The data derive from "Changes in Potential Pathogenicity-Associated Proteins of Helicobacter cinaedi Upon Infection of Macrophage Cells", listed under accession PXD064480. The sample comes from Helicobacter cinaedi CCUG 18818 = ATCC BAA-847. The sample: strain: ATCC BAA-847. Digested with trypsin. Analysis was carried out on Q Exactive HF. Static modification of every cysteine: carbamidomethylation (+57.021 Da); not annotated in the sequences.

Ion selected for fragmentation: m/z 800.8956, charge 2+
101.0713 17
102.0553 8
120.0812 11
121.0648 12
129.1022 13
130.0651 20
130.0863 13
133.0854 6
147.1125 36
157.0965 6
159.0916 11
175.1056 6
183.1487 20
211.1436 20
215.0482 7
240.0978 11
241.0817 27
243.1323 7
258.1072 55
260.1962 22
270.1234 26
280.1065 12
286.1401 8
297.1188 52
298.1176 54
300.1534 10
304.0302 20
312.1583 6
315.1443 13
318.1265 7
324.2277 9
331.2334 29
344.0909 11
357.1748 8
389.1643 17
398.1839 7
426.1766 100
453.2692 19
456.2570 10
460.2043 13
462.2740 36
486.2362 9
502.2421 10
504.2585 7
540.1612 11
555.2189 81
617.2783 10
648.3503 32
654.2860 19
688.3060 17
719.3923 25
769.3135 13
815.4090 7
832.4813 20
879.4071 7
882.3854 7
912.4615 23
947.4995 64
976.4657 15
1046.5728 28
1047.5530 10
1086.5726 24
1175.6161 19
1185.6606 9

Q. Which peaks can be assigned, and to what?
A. y1 +K 147.11 | y2 +I 260.20 | y3 +A 331.23 | y4 +M 462.27 | y5 +W 648.35 | y6 +A 719.39 | y7 +L 832.48 | y8 +D 947.50 | y9 +V 1046.57 | y10 +E 1175.62 | b2 +(-17.03)-QW 298.12 | b3 +Q 426.18 | b4 +E 555.22 | b5 +V 654.29 | b6 +D 769.31 | y1-H2O 129.10 | y1-NH3 130.09 | b2-H2O 280.11 | a2 270.12 | a3 398.18 | int. QE-H2O 240.10 | int. QE 258.11 | int. DLA 300.15 | int. WQ 315.14 | int. WM 318.13 | int. QEV 357.17 | int. AWM 389.16 | int. DLAW 486.24 | imm Q 101.07 | imm E 102.06 | imm W 159.09

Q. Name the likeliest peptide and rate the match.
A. (-17.03)-QWQEVDLAWMAIK
Confidence: 0.99

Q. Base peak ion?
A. You are looking at b3 at m/z 426.1766, which corresponds to the first 3 residues (QWQ), charge 1+.

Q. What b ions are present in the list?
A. b2, b3, b4, b5 and b6.

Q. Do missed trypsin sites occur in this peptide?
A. No missed sites.

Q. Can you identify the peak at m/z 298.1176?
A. The peak at m/z 298.1176 is assigned to b2, which represents the first 2 residues (QW), charge 1+.